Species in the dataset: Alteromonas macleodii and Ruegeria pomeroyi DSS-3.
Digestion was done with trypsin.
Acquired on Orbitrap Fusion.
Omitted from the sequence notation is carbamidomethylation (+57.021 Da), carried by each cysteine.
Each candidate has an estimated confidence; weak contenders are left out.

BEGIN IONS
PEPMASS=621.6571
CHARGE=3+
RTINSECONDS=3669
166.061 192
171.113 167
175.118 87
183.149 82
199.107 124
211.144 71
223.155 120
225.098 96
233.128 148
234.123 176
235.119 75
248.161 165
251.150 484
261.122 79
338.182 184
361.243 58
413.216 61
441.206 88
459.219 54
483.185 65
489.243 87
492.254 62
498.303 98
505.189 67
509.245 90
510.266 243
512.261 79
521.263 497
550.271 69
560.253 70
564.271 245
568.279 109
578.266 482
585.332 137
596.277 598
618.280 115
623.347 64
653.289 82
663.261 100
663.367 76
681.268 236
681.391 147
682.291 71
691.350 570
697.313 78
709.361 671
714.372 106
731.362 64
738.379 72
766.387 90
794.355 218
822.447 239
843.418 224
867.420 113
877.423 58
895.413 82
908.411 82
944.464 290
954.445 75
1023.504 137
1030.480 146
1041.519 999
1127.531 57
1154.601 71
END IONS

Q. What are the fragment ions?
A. 171.113 int PT-CO | 183.149 int LP-CO | 199.107 int PT | 211.144 int LP | 223.155 a2 | 225.098 int HS | 248.161 y2 | 251.150 b2 | 338.182 b3 | 361.243 y3 | 483.185 int EESH | 498.303 y4 | 509.245 b6 | 512.261 y9-H2O^2+ | 521.263 y9^2+ | 568.279 a7 | 578.266 b7-H2O | 585.332 y5 | 596.277 b7 | 691.350 b8-H2O | 709.361 b8 | 714.372 y6 | 822.447 b9 | 843.418 y7 | 944.464 y8 | 1023.504 y9-H2O | 1041.519 y9 | 1154.601 y10

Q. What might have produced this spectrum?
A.
* IHSGGGSILPTEESHITK [99%]

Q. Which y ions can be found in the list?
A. y2, y3, y4, y5, y6, y7, y8, y9 and y10.

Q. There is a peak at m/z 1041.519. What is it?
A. The peak at m/z 1041.519 comes from y9, that is, the last 9 residues (PTEESHITK), charge 1+.